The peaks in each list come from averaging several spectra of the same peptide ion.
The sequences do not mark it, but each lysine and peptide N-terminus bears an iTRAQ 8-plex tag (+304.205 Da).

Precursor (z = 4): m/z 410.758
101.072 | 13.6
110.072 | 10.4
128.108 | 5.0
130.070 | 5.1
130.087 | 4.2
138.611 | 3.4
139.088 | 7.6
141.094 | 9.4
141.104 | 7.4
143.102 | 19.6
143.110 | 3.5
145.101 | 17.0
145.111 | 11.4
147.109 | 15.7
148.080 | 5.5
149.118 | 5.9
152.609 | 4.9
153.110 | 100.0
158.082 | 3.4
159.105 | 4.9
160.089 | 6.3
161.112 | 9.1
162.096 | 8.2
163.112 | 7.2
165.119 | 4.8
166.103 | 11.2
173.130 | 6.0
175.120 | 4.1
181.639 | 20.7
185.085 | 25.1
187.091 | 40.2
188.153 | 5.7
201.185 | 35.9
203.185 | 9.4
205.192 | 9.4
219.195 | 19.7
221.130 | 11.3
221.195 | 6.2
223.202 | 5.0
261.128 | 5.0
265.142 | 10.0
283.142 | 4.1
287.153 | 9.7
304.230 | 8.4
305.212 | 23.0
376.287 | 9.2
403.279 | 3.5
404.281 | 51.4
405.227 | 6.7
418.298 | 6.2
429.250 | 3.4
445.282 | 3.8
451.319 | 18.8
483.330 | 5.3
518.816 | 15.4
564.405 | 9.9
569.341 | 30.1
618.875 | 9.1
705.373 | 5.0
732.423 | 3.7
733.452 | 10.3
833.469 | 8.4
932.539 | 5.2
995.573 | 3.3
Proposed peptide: VVTFRPGQK, confident
Modifications: only the fixed ones
Bonds covered: 6 of 8
Protein: Integration host factor subunit alpha (ihfA, P0A6X7)
Fragment ions:
101.072	immonium Q
305.212	whole tag
376.287	a1
404.281	b1
445.282	y5^2
451.319	y1
518.816	y6^2
569.341	y7^2
618.875	y8^2
733.452	y4

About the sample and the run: The material is from Escherichia coli. Fragmented using HCD.